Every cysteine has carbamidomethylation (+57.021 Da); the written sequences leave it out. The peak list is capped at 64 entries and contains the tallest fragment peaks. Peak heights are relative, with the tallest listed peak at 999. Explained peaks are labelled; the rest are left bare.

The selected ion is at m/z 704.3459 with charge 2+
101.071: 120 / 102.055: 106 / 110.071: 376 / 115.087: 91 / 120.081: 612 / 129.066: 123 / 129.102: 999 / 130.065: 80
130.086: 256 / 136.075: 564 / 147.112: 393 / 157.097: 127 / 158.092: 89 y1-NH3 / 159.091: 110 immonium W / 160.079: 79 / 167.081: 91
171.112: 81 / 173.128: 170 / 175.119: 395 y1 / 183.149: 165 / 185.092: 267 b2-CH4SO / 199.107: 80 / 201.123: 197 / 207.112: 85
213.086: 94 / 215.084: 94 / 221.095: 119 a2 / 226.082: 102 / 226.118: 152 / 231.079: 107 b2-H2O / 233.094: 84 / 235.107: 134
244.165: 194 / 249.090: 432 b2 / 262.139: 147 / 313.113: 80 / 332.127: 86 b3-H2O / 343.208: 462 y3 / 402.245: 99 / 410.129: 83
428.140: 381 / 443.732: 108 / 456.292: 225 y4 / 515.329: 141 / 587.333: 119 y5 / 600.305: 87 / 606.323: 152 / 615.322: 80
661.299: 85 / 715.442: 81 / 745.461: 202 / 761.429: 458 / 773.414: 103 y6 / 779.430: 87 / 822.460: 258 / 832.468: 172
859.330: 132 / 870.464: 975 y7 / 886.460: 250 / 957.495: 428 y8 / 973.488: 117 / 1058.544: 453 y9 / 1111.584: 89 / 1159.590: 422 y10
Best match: M[Oxidation]TTTSPWMLPAR
Certainty: firm, 99%
Elemental formula: C61H98N16O18S2
Calculated mass: 1406.6686 Da
Explained intensity: 35%
Bond coverage: 9 of 11
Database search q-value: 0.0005
Order not fixed by the main ion series: M1-T2, P10-A11

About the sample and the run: Proteins were proteolysed with trypsin. The data come from Q Exactive HF-X.